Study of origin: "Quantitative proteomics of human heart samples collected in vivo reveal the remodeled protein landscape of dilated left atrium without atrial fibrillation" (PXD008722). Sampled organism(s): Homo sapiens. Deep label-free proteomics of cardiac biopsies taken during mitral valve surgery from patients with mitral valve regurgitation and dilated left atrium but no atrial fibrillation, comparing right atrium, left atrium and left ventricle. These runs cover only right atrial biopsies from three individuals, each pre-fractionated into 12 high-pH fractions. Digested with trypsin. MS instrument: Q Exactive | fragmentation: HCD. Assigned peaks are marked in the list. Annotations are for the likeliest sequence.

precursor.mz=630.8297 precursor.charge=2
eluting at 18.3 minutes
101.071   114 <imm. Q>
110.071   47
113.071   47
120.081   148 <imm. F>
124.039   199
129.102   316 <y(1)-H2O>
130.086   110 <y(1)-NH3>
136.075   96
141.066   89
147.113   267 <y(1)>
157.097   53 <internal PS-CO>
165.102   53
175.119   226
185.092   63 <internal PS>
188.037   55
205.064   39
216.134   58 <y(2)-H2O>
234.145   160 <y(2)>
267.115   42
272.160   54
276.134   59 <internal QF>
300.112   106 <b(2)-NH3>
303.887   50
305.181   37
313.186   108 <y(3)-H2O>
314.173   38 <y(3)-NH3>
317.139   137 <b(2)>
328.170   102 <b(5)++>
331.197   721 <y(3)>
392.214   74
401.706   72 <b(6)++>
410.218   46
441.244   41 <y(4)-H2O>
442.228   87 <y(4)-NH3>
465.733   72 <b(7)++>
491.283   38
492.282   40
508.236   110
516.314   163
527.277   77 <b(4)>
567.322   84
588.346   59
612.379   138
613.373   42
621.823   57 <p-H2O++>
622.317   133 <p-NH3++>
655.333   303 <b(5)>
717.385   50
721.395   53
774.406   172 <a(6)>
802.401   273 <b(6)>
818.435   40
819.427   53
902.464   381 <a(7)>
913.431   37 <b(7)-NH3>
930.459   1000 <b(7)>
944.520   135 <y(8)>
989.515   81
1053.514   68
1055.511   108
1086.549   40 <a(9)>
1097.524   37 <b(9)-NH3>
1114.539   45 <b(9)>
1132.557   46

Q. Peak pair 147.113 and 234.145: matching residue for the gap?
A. The residue matching the gap of 87.032 is serine (S), residue mass 87.032.

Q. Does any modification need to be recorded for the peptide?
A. Reportable modification: yes; carbamidomethylation on C1.

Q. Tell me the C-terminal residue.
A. Residue: lysine (K).

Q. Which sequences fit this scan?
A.
1. C[Carbamidomethyl]RPLQFQPSK, 99%

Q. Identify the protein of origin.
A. Arginyl-tRNA--protein transferase 1 (ATE1, O95260), residues 79 to 88.

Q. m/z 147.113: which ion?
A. The peak at m/z 147.113 comes from y(1), that is, the last residue (K), charge 1+.

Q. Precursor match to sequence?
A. The calculated m/z equals 630.8295; accordingly, the error equals +0.3 ppm.